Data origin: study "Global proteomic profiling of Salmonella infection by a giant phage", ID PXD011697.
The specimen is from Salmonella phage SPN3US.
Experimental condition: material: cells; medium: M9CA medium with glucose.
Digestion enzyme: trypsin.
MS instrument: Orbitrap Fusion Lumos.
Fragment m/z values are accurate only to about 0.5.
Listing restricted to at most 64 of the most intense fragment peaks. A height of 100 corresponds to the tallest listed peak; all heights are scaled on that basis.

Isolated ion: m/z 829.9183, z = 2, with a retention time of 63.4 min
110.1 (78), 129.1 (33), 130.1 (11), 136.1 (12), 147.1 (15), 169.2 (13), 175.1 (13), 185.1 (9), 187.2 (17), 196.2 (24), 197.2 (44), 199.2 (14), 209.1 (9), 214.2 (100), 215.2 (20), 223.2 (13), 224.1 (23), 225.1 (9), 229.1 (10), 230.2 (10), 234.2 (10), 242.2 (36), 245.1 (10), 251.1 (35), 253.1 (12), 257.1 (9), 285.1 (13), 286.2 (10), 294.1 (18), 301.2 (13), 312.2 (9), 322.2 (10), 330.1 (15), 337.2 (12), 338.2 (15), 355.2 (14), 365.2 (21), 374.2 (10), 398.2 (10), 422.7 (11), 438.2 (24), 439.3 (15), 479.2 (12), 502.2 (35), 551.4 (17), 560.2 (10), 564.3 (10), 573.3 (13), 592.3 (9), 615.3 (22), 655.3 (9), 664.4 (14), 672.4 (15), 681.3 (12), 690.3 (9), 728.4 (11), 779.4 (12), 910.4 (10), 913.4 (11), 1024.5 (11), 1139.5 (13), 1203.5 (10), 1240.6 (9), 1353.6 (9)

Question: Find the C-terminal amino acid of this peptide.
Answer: It is lysine (K).

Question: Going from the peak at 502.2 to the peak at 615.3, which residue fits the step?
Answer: The observed gap, 113.1, agrees with the residue mass of leucine or isoleucine (L/I), 113.1.

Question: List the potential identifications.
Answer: QILTDNMDILHAM[+15.9949]K [very high, 99%]

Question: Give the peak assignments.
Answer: 214.2 = a2 | 110.1 = Imm-H | 242.2 = b2 | 502.2 = y4 | 129.1 = y1-H2O | 438.2 = b4-H2O | 224.1 = b2-H2O | 615.3 = y5 | 365.2 = y3 | 294.1 = y2 | 147.1 = y1 | 338.2 = b3-NH3 | 355.2 = b3 | 1139.5 = b10-H2O | 337.2 = b3-H2O | 913.4 = b8-H2O | 728.4 = y6 | 1203.5 = y10

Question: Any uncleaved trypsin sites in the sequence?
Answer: No site was missed.

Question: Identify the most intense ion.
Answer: The ion a2 gives the peak at m/z 214.2; it corresponds to the first 2 residues (QI), charge 1+, minus CO.

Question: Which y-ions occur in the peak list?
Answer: y1, y2, y3, y4, y5, y6 and y10.